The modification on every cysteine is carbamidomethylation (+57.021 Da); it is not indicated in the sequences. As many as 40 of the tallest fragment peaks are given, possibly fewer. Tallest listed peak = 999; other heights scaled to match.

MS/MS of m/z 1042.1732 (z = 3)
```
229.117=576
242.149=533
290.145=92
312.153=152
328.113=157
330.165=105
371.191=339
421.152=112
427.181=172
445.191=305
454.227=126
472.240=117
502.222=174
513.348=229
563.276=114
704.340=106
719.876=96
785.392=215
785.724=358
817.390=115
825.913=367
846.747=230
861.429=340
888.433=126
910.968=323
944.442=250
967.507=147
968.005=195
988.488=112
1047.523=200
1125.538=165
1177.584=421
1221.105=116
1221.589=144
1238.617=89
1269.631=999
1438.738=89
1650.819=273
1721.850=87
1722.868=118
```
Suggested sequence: [+43.0058]-VVETDPSPYCIVAPDTVIHCEGEPIKR
Certainty: 99%
Molecular formula: C135H214N36O45S2; Calculated mass: 3123.5005 Da; Species: Homo sapiens; Precursor neutral mass: 3123.498 Da
Labelled peaks:
```
229.117=576 [int(VE)]
242.149=533 [b2]
290.145=92 [n/a]
312.153=152 [int(VET-H2O)]
328.113=157 [n/a]
330.165=105 [int(VET)]
371.191=339 [b3]
421.152=112 [int(PYC)]
427.181=172 [n/a]
445.191=305 [int(VETD)]
454.227=126 [b4-H2O]
472.240=117 [b4]
502.222=174 [n/a]
513.348=229 [y4]
563.276=114 [y9 2+]
704.340=106 [int(PYCIVA)]
719.876=96 [y12 2+]
785.392=215 [n/a]
785.724=358 [n/a]
817.390=115 [y14-NH3 2+]
825.913=367 [y14 2+]
846.747=230 [n/a]
861.429=340 [y15 2+]
888.433=126 [n/a]
910.968=323 [y16 2+]
944.442=250 [n/a]
967.507=147 [y17 2+]
968.005=195 [y17 2+ M+1]
988.488=112 [y8]
1047.523=200 [y18 2+]
1125.538=165 [y9]
1177.584=421 [y20 2+]
1221.105=116 [y21 2+]
1221.589=144 [y10-NH3]
1238.617=89 [y10]
1269.631=999 [y22 2+]
1438.738=89 [y12]
1650.819=273 [y14]
1721.850=87 [y15]
1722.868=118 [y15 M+1]
```

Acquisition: The sample is from Homo sapiens. Recorded for this sample: material: glioblastoma cell line cells. Method used for fragmentation: HCD.